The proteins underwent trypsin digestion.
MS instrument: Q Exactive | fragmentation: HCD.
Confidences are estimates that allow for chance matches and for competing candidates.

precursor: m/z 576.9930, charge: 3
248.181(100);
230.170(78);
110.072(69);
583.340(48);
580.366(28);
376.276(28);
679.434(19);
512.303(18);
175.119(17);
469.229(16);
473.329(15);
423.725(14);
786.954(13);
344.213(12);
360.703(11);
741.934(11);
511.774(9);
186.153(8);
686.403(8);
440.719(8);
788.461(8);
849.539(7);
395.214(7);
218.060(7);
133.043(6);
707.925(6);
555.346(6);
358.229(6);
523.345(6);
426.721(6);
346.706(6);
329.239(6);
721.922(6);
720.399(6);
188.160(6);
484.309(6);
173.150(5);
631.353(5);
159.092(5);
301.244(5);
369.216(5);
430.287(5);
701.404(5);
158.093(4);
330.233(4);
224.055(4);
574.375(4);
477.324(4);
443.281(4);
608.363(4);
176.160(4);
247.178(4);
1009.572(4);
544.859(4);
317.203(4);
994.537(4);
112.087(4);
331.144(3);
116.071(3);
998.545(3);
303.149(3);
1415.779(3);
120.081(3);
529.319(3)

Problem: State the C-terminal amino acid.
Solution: That is lysine (K).

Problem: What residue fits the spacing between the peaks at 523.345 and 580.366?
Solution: That is a gap of 57.021, so it matches glycine (G) (residue mass 57.021).

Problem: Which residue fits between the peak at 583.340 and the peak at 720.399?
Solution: The match is histidine (H): gap 137.059, residue mass 137.059.

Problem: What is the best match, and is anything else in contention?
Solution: [TMT6plex]-NPAAHC[Carbamidomethyl]GIVGFK[TMT6plex]
Estimated confidence: confident, 99%

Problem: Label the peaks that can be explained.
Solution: 376.28: y1, 523.35: y2, 580.37: y3, 679.43: y4, 849.54: y6, 1009.57: y7, 344.21: b1, 512.30: b3, 583.34: b4, 720.40: b5, 360.70: b5 2+, 440.72: b6 2+, 469.23: b7 2+, 484.31: a3, 555.35: a4, 331.14: int C[Carbamidomethyl]GI, 110.07: imm. H, 120.08: imm. F, 133.04: imm. C(cam), 230.17: cleaved tag

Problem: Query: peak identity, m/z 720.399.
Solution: Assignment for m/z 720.399: b5, i.e. the first 5 residues (NPAAH), charge 1+.

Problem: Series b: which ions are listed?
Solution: b1, b3, b4, b5, b6 and b7.

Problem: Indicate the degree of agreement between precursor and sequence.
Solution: With a calculated m/z of 576.9922, the error comes to +1.4 ppm.

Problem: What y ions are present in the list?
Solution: y1, y2, y3, y4, y6 and y7.